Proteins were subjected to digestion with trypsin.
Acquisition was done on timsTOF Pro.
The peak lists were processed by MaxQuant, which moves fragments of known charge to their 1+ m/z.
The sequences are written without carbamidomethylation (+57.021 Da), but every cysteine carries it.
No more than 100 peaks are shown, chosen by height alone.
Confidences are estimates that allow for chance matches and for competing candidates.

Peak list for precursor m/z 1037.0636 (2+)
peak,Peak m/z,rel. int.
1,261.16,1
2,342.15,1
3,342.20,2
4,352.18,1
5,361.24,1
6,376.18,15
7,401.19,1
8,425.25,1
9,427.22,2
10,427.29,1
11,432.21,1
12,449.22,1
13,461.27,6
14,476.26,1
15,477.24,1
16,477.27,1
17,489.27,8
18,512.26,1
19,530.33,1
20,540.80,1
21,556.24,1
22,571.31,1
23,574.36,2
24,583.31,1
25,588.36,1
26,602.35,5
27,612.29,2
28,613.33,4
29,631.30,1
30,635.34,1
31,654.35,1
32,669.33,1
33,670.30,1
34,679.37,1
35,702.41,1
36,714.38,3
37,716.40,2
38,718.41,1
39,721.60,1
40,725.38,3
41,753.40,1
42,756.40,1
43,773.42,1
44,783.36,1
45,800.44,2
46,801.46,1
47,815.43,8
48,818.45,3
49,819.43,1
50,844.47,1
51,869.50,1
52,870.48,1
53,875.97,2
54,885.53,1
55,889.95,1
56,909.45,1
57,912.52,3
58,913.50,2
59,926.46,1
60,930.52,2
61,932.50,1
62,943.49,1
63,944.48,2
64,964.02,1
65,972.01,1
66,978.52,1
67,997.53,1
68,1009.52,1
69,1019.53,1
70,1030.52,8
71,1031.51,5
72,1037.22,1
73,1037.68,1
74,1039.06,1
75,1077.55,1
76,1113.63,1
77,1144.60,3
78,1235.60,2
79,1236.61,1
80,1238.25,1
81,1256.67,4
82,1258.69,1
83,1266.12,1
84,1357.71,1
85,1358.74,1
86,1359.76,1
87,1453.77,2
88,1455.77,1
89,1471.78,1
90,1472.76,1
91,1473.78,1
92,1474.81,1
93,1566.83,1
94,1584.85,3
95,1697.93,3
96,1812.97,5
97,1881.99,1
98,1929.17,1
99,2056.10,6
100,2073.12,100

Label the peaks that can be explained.
361.24: y3
476.26: y4
613.33: y5
714.38: y6
815.43: y7
943.49: y8
1030.52: y9
1256.67: y11
1357.71: y12
679.37: y12^2
1471.78: y13
1584.85: y14
1697.93: y15
1812.97: y16
261.16: b2
376.18: b3
489.27: b4
602.35: b5
716.40: b6
930.52: b8
1258.69: b11
1359.76: b12
913.50: b16^2
964.02: b17^2
926.46: y8-NH3
1453.77: y13-H2O
1566.83: y14-H2O
912.52: b8-H2O
1113.63: b10-NH3
461.27: a4
574.36: a5
2073.12: precursor
342.20: int(LDI)

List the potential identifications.
FLDILNTLISQTTHDLTK
Conf.: 99%
Other candidates: nothing close